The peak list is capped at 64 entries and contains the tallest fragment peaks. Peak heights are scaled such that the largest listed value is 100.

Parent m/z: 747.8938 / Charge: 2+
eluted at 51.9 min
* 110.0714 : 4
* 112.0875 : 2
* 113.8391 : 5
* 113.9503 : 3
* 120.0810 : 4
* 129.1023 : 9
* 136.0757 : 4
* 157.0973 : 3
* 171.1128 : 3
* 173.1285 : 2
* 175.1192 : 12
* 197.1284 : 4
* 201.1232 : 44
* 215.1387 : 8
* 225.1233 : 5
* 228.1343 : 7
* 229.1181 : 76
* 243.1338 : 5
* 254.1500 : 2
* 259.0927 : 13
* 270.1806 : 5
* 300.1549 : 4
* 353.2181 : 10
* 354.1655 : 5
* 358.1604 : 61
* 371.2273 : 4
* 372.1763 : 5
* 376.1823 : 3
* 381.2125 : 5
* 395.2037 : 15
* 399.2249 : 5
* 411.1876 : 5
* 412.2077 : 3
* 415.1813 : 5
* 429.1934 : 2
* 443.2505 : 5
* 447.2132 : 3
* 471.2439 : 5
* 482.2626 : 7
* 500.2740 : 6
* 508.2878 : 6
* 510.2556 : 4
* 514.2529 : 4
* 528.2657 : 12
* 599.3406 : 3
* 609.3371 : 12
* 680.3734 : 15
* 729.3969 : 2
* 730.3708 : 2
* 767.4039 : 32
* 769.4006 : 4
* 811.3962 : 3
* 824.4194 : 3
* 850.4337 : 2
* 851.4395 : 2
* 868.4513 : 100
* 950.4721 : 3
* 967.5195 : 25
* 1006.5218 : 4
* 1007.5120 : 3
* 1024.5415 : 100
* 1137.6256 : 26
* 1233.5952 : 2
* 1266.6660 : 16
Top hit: VEELGVTSATIGYR - high
Chemical formula: C65H107N17O23
Explained intensity: 88%
Bonds covered: 11 of 13
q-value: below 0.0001
Organism: Paracoccus denitrificans
Precursor neutral mass: 1493.773 Da
Residues whose order the peaks leave open: V1-E2, G12-Y13
Ions assigned:
| m/z | ion |
|---|---|
| 175.1192 | y1 +R |
| 395.2037 | y3 +GY |
| 508.2878 | y4 +I |
| 609.3371 | y5 +T |
| 680.3734 | y6 +A |
| 767.4039 | y7 +S |
| 868.4513 | y8 +T |
| 967.5195 | y9 +V |
| 1024.5415 | y10 +G |
| 1137.6256 | y11 +L |
| 1266.6660 | y12 +E |
| 229.1181 | b2 +VE |
| 358.1604 | b3 +E |
| 471.2439 | b4 +L |
| 528.2657 | b5 +G |
| 850.4337 | y8-H2O |
| 1006.5218 | y10-H2O |
| 1007.5120 | y10-NH3 |
| 510.2556 | b5-H2O |
| 201.1232 | a2 |
| 443.2505 | a4 |
| 500.2740 | a5 |
| 129.1023 | internal-GV-CO |
| 157.0973 | internal-GV |
| 171.1128 | internal-LG |
| 197.1284 | internal-TI-H2O |
| 215.1387 | internal-TI |
| 225.1233 | internal-EL-H2O |
| 243.1338 | internal-EL |
| 259.0927 | internal-EE |
| 270.1806 | internal-LGV |
| 300.1549 | internal-ELG |
| 354.1655 | internal-EEL-H2O |
| 371.2273 | internal-LGVT |
| 372.1763 | internal-EEL |
| 399.2249 | internal-ELGV |
| 112.0875 | immonium R-NH3 |
| 136.0757 | immonium Y |
| 851.4395 | y8-H2O M+1 |

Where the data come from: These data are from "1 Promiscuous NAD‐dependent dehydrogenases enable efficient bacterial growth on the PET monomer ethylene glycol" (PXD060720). The sample under study is from Paracoccus denitrificans SD1. Experimental condition: material: cells. The proteins had been digested by trypsin. Mass spectrometer: Orbitrap Exploris 480. Fragmentation method: HCD.